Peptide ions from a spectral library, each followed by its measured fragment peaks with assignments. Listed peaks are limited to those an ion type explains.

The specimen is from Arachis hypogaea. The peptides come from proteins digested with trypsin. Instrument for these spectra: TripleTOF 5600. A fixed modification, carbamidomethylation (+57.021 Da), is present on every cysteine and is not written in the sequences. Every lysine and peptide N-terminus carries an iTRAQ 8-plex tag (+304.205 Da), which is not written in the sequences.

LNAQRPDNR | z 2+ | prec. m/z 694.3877
```text
1387.770/999 precursor,
289.160/175 y_2,
272.134/24 y_2-NH3,
1213.651/22 b_8,
501.239/19 y_4,
175.117/16 y_1,
970.477/14 y_8,
953.451/14 y_8-NH3,
532.338/13 b_2,
418.290/13 b_1,
887.543/11 b_5
```
Match confidence: near certain

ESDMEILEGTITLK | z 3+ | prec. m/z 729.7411
```text
896.383/999 b_5,
451.314/662 y_1,
1009.493/462 b_6,
636.317/269 b_3,
665.459/177 y_3,
564.403/173 y_2,
767.351/167 b_4,
1122.577/121 b_7
```
Match confidence: near certain